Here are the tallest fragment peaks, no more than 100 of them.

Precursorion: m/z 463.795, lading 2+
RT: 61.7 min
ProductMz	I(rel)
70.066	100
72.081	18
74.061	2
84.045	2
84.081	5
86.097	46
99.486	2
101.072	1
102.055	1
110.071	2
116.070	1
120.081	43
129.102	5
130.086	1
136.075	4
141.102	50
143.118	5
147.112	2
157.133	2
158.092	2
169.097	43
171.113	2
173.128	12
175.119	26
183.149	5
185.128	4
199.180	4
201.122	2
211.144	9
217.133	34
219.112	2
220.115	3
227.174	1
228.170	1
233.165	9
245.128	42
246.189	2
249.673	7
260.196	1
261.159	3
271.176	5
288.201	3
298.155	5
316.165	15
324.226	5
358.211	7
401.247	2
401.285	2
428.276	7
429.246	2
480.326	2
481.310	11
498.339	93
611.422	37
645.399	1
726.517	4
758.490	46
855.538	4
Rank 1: APFLPLLR 99%
Chemical formula: C46H75N11O9
Calculated mass: 925.5749 Da
Bond coverage: 7 of 7
From protein: Uncharacterized protein (PTTT1_LOCUS17924, A0A8J9SK43)
Residues: 432-439
Residues the ladder does not order: none
Peak assignments: 70.066 [P immonium], 86.097 [L/I immonium], 120.081 [F immonium], 141.102 [a2], 158.092 [y1-NH3], 169.097 [b2], 175.119 [y1], 183.149 [int(LP-CO)], 199.180 [int(LL-CO)], 211.144 [int(LP)], 217.133 [int(PF-CO)], 227.174 [int(LL)], 233.165 [int(FL-CO)], 245.128 [int(PF)], 249.673 [y4++], 261.159 [int(FL)], 271.176 [y2-NH3], 288.201 [y2], 298.155 [b3-H2O], 316.165 [b3], 324.226 [int(LPL)], 358.211 [int(PFL)], 401.285 [y3], 428.276 [y7++], 429.246 [b4], 480.326 [y4-H2O], 481.310 [y4-NH3], 498.339 [y4], 611.422 [y5], 758.490 [y6], 855.538 [y7]

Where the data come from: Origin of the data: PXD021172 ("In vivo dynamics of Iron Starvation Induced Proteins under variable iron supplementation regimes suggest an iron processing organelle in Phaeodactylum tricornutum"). The sample was obtained from Phaeodactylum tricornutum. Sample conditions: material: cells. The peptides come from proteins digested with trypsin. The mass spectrometer used for acquisition was Q Exactive Plus.